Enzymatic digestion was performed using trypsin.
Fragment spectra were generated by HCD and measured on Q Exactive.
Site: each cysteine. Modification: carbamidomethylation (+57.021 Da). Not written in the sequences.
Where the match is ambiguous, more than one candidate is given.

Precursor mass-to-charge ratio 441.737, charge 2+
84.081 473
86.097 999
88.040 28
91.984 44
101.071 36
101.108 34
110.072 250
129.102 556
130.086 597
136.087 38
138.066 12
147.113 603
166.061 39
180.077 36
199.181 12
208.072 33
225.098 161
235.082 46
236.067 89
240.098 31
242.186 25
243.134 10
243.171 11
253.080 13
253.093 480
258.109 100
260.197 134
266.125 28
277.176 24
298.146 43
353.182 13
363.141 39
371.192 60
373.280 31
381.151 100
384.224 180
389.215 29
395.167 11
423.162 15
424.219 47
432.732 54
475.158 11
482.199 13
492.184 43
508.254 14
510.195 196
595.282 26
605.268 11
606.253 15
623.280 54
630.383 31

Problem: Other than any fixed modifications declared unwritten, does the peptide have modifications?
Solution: The answer is no.

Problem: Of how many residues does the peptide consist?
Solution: Residue count: 7.

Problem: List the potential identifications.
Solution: DHQEILK
Estimated confidence: high

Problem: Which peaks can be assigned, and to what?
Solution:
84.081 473 imm K-NH3
86.097 999 imm L/I
88.040 28 a_1
91.984 44 unassigned
101.071 36 imm Q
101.108 34 imm K
110.072 250 imm H
129.102 556 y_1-H2O
130.086 597 y_1-NH3
136.087 38 unassigned
138.066 12 unassigned
147.113 603 y_1
166.061 39 unassigned
180.077 36 unassigned
199.181 12 unassigned
208.072 33 unassigned
225.098 161 a_2
235.082 46 b_2-H2O
236.067 89 unassigned
240.098 31 internal QE-H2O
242.186 25 y_2-H2O
243.134 10 internal EI
243.171 11 y_2-NH3
253.080 13 unassigned
253.093 480 b_2
258.109 100 internal QE
260.197 134 y_2
266.125 28 internal HQ
277.176 24 unassigned
298.146 43 unassigned
353.182 13 internal QEI-H2O
363.141 39 b_3-H2O
371.192 60 internal QEI
373.280 31 y_3
381.151 100 b_3
384.224 180 y_6²⁺
389.215 29 unassigned
395.167 11 internal HQE
423.162 15 unassigned
424.219 47 unassigned
432.732 54 precursor-H2O²⁺
475.158 11 unassigned
482.199 13 a_4
492.184 43 b_4-H2O
508.254 14 internal HQEI
510.195 196 b_4
595.282 26 a_5
605.268 11 b_5-H2O
606.253 15 b_5-NH3
623.280 54 b_5
630.383 31 y_5

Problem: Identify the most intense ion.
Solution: You are looking at imm L/I at m/z 86.097, which corresponds to the immonium ion of leucine or isoleucine.

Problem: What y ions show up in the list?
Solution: y1, y2, y3, y5 and y6.